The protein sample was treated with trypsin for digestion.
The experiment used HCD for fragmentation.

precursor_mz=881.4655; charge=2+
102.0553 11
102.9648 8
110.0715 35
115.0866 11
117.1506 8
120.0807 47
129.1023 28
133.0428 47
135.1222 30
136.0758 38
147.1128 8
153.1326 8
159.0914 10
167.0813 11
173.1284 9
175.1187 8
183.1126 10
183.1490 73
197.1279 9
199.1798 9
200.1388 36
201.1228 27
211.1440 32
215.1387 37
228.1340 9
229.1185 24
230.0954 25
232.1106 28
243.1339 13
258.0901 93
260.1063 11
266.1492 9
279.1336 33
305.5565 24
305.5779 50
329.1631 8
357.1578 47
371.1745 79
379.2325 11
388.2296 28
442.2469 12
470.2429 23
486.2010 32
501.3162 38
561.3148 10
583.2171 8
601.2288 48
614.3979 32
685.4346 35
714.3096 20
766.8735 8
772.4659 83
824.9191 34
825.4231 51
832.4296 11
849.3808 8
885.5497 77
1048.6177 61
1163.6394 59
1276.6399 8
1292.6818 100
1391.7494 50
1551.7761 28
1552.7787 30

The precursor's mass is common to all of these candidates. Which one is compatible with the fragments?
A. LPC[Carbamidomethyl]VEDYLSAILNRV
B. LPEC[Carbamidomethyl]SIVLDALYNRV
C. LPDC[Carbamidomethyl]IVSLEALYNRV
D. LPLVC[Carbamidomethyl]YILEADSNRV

A fits best.

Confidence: 0.99
Marked peaks: 102.0553 (E immonium), 133.0428 (C(cam) immonium), 136.0758 (Y immonium), 173.1284 (int LS-CO), 183.1126 (int LS-H2O), 183.1490 (a2), 200.1388 (int LN-CO), 201.1228 (int LS), 211.1440 (b2), 228.1340 (int LN), 229.1185 (int VE), 230.0954 (int PC[Carbamidomethyl]-CO), 232.1106 (int C[Carbamidomethyl]V-CO), 258.0901 (int PC[Carbamidomethyl]), 260.1063 (int C[Carbamidomethyl]V), 357.1578 (int PC[Carbamidomethyl]V), 371.1745 (b3), 388.2296 (y3), 442.2469 (a4), 470.2429 (b4), 486.2010 (int PC[Carbamidomethyl]VE), 501.3162 (y4), 601.2288 (int PC[Carbamidomethyl]VED), 614.3979 (y5), 685.4346 (y6), 714.3096 (b6), 772.4659 (y7), 824.9191 (y14++), 825.4231 (y14++ 13C), 885.5497 (y8), 1048.6177 (y9), 1163.6394 (y10), 1292.6818 (y11), 1391.7494 (y12), 1551.7761 (y13), 1552.7787 (y13 13C)